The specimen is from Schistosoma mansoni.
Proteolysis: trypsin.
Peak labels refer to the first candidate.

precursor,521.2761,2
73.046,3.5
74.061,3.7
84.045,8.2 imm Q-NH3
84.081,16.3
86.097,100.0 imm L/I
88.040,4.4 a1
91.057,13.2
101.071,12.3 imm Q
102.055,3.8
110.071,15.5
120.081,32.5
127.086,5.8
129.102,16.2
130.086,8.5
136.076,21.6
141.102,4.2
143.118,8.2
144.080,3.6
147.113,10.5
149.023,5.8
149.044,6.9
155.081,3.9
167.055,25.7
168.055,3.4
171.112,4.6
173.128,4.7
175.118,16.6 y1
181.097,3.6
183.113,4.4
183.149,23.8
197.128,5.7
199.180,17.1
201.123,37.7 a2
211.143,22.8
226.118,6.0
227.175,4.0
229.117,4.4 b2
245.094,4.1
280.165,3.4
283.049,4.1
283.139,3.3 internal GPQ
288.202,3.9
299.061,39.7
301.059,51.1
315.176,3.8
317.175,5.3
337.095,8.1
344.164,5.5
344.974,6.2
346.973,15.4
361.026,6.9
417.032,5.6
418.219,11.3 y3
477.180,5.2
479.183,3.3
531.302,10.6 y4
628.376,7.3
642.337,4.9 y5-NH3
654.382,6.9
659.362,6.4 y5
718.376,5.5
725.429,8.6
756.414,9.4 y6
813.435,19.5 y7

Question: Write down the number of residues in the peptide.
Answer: 9 amino acid residues.

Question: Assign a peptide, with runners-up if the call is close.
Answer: DIGPQIGWR
Assignment confidence: firm

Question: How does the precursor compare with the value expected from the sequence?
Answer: Calculated m/z 521.2774 implies an error of -2.6 ppm.

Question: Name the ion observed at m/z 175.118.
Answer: m/z 175.118 is due to y1, that is, the last residue (R), charge 1+.